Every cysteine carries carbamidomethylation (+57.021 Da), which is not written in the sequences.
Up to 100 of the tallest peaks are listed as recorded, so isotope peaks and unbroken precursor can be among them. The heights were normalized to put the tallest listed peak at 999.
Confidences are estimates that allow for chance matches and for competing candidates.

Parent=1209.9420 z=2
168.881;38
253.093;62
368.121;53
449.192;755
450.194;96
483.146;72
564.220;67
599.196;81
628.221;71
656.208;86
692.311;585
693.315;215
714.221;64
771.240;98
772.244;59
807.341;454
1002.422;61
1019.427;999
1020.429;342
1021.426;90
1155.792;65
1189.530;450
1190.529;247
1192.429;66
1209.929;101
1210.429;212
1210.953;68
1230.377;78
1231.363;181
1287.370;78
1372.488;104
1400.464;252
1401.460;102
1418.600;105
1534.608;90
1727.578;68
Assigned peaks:
449.192  y3 +NCR
564.220  y4 +D
692.311  y5 +K
807.341  y6 +D
1019.427  y8 +PD
1189.530  y10 +GI
1418.600  y12 +ND
656.208  b6
771.240  b7 +D
1230.377  b11
1287.370  b12 +G
1400.464  b13 +I
1727.578  b16 +PDD
253.093  DH internal
368.121  DHD internal
483.146  DHDD internal
450.194  y3+i
693.315  y5+i
772.244  b7+i
1020.429  y8+i
1021.426  y8+2i
1190.529  y10+i
1401.460  b13+i
Assignment: GDACDHDDDNDGIPDDKDNCR
Conf.: 0.99
Could also be: -
Modifications: only the fixed ones
Monoisotopic mass: 2417.8721 Da
Error: -1.1 ppm
Matched intensity: 82%
Cleavages seen: 10 of 20
Precursor neutral mass: 2417.869 Da

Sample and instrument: The sample analysed here came from Homo sapiens. Sample conditions: health: Merkel cell carcinoma; material: extracellular vesicles (exosomes) from cell culture; strain: MCC13. The protein sample was treated with trypsin for digestion. Fragment ions were generated by HCD.